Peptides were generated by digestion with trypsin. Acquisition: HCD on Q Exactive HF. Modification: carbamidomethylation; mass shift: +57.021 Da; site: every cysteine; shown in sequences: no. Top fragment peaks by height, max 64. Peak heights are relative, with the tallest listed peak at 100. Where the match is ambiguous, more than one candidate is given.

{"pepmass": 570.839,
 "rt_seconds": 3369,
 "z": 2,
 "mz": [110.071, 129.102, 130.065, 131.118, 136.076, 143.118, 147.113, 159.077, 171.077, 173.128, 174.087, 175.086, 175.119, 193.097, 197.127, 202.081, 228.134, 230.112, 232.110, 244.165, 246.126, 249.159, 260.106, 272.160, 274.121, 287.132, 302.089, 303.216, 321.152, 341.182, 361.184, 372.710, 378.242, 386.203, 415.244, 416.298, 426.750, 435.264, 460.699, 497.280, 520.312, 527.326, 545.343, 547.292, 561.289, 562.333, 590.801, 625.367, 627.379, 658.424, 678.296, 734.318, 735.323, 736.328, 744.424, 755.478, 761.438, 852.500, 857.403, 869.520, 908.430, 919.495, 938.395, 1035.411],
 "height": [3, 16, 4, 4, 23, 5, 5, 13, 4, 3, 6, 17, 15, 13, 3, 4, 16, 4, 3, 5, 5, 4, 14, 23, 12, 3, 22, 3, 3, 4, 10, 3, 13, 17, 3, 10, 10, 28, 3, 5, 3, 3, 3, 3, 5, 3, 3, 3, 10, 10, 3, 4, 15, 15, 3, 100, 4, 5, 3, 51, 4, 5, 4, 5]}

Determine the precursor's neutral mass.
1139.663 Da; that is (m/z − 1.00728) times 2.

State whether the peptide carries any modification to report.
No, there is none to report.

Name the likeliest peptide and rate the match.
TGINPLEIRK
Chance of being right: 0.99

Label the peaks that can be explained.
m/z 129.102: y1-H2O
m/z 147.113: y1
m/z 159.077: b2
m/z 228.134: int IN
m/z 244.165: a3
m/z 272.160: b3
m/z 303.216: y2
m/z 378.242: y6++
m/z 386.203: b4
m/z 416.298: y3
m/z 426.750: y7-NH3++
m/z 435.264: y7++
m/z 520.312: y9++
m/z 527.326: y4-H2O
m/z 545.343: y4
m/z 562.333: prec-NH3++
m/z 658.424: y5
m/z 755.478: y6
m/z 852.500: y7-NH3
m/z 869.520: y7

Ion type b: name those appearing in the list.
b2, b3 and b4.

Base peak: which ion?
m/z 755.478: y6, the last 6 residues (PLEIRK), charge 1+.

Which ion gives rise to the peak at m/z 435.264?
m/z 435.264 corresponds to y7++, i.e. the last 7 residues (NPLEIRK), charge 2+.

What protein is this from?
Uridylate kinase (pyrH, A0A3Q8CDF1, Liquorilactobacillus hordei), residues 24 to 33.